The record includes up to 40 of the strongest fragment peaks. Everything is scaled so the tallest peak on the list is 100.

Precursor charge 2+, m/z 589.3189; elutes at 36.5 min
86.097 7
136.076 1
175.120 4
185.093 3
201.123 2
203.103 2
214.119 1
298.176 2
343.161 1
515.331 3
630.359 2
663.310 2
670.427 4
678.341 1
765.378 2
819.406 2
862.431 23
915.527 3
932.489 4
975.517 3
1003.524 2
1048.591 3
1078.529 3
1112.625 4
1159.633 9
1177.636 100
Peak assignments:
m/z 175.12: y1 +R
m/z 515.33: y5
m/z 630.36: y6 +D
m/z 1048.59: y9 +VYR
m/z 663.31: b5
m/z 819.41: b7 +GV
m/z 932.49: b8 +I
m/z 1003.52: b9 +A
m/z 201.12: a2
m/z 1177.64: parent
m/z 86.10: imm(L/I)
m/z 136.08: imm(Y)
Putative peptide: EVYRDGVIAR - secure
Mods: none
Formula: C51H84N16O16
Calculated monoisotopic mass: 1176.6251 Da
Bond coverage: 6 of 9
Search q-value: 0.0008
Source protein: Ligand of Numb protein X 2 (LNX2, Q8N448)
Protein's organism: Homo sapiens
Precursor neutral mass: 1176.623 Da

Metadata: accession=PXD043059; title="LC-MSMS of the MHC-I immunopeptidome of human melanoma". Origin (species): Homo sapiens. Measurement was carried out with no protease digestion. The data come from orbitrap.